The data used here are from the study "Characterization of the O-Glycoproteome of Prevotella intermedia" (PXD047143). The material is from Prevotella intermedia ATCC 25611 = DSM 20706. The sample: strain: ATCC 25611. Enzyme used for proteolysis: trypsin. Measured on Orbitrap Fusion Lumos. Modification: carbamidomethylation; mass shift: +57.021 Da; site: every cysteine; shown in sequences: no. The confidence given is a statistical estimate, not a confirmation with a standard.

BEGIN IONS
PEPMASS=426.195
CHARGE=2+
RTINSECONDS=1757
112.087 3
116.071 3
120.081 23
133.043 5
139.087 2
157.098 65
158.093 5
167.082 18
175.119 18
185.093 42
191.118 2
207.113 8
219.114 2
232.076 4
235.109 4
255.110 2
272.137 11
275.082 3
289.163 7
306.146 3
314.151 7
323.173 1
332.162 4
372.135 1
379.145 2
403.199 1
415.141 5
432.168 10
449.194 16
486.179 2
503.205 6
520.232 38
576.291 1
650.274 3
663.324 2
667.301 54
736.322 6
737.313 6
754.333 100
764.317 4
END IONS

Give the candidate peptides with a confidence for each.
PSFACNR
Estimated probability: 99%
Alternatives: none

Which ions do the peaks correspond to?
112.09 immonium R-NH3, 120.08 immonium F, 133.04 immonium C(cam), 157.10 a2+, 158.09 y1-NH3+, 167.08 b2-H2O+, 175.12 y1+, 185.09 b2+, 191.12 FA-CO internal, 207.11 SF-CO internal, 219.11 FA internal, 232.08 AC internal, 235.11 SF internal, 272.14 y2-NH3+, 275.08 CN internal, 289.16 y2+, 306.15 SFA internal, 314.15 b3-H2O+, 332.16 b3+, 379.15 FAC internal, 403.20 b4+, 432.17 y3-NH3+, 449.19 y3+, 503.21 y4-NH3+, 520.23 y4+, 650.27 y5-NH3+, 667.30 y5+, 736.32 y6-H2O+, 737.31 y6-NH3+, 754.33 y6+

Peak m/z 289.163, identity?
The m/z 289.163 peak is y2+, meaning the last 2 residues (NR), charge 1+.

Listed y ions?
y1, y2, y3, y4, y5 and y6.

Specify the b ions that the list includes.
b2, b3 and b4.

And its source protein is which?
Hemin-binding protein (PIOMA14_I_1548, A0A0S3UKL2), residues 394 to 400; number of other genes with the same peptide: 12.